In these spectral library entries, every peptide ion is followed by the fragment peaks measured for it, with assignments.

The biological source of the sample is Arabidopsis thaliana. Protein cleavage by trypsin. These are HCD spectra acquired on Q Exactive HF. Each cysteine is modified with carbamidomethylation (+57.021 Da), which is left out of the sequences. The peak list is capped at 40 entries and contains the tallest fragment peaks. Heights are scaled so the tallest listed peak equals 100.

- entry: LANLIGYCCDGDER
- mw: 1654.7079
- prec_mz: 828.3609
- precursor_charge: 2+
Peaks
(125.70, 4%)
(157.13, 4%) [a2]
(159.09, 5%)
(175.12, 8%) [y1]
(185.13, 9%) [b2]
(186.09, 4%) [internal-AN]
(199.18, 3%) [internal-LI-CO]
(200.14, 10%) [internal-NL-CO]
(201.12, 3%)
(227.18, 4%) [internal-LI]
(228.13, 11%) [internal-NL]
(229.12, 3%)
(254.15, 3%)
(299.17, 75%) [b3]
(300.18, 6%)
(304.16, 27%) [y2]
(327.16, 2%)
(341.22, 9%) [internal-NLI]
(367.23, 9%)
(384.26, 30%) [a4]
(395.23, 5%) [b4-NH3]
(412.26, 47%) [b4]
(452.25, 3%)
(454.30, 2%)
(476.21, 14%) [y4]
(480.32, 9%)
(497.34, 8%) [a5]
(508.31, 5%) [b5-NH3]
(525.34, 7%) [b5]
(537.34, 2%)
(591.24, 2%) [y5]
(622.73, 3%) [y10²⁺]
(751.26, 5%) [y6]
(911.30, 16%) [y7]
(1074.36, 14%) [y8]
(1110.49, 3%)
(1131.38, 100%) [y9]
(1244.47, 31%) [y10]
(1268.57, 3%)
(1357.56, 5%) [y11]
//
Chance of being right: 99%

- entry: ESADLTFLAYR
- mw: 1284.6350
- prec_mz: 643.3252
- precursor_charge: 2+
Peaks
(102.06, 5%) [a1]
(126.05, 5%)
(147.11, 4%)
(171.08, 8%)
(175.12, 15%) [y1]
(187.07, 6%) [internal-AD]
(189.09, 12%) [a2]
(199.07, 18%) [b2-H2O]
(217.08, 12%) [b2]
(224.10, 13%)
(252.10, 6%)
(270.11, 16%) [b3-H2O]
(274.10, 8%) [internal-SAD]
(302.07, 5%)
(302.11, 5%)
(321.16, 4%) [y2-NH3]
(338.18, 20%) [y2]
(339.13, 14%)
(357.14, 8%)
(385.13, 49%) [b4-H2O]
(403.15, 8%) [b4]
(409.22, 35%) [y3]
(452.21, 4%)
(470.22, 7%)
(498.22, 8%) [b5-H2O]
(522.30, 35%) [y4]
(563.25, 4%)
(581.26, 15%)
(585.75, 4%)
(586.26, 24%)
(599.27, 10%) [b6-H2O]
(625.32, 4%)
(669.37, 67%) [y5]
(728.33, 6%)
(770.42, 100%) [y6]
(883.51, 26%) [y7]
(914.42, 5%)
(998.53, 27%) [y8]
(1069.57, 21%) [y9]
(1074.45, 5%)
//
Chance of being right: 99%